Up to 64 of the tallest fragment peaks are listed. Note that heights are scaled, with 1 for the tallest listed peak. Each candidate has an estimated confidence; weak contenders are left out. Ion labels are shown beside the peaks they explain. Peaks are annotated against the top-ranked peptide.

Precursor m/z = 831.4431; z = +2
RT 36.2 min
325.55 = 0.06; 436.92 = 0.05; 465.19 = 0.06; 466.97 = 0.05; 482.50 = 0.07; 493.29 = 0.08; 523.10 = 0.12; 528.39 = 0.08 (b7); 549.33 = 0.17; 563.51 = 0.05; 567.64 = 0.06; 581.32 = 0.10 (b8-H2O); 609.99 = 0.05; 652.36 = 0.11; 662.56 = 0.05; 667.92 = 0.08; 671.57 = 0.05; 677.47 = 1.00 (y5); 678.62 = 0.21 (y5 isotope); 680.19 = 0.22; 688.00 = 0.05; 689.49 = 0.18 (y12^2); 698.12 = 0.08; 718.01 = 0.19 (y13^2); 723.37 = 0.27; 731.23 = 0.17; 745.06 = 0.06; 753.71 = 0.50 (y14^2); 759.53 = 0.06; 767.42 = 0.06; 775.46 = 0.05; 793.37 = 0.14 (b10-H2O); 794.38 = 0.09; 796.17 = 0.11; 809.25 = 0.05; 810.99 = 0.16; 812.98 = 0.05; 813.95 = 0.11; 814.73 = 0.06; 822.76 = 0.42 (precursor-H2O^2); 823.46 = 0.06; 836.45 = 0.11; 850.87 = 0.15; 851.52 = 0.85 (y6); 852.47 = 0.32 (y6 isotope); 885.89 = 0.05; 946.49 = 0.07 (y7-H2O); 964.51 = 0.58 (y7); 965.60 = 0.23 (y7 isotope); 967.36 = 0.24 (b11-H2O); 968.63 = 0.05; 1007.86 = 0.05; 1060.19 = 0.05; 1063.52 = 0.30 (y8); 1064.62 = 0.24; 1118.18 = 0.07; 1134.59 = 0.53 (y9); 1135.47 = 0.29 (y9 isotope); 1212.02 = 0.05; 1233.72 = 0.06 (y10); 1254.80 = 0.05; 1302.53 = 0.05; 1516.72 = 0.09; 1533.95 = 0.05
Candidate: GVAGGSVAVLC[Propionamide]PYNRK
Estimated confidence: favoured, 75%
Precursor neutral mass: 1660.872 Da

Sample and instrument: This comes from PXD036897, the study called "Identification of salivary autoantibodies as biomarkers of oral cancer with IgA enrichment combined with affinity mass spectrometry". The origin of the sample is Homo sapiens. The sample: run type: fraction series; strain: OECM-1 and SCC4 cell lysate (mixed); material: antigens immunoprecipitated with salivary IgA; treatment: pull-down with pooled salivary IgA (peptide M beads); extract: SDS-PAGE in-gel tryptic digest; fraction: gel slice 04. The protein sample was treated with trypsin for digestion. Instrument used: LTQ Orbitrap XL. Fragmentation used: CID. Expect fragment mass errors of up to 0.5 m/z.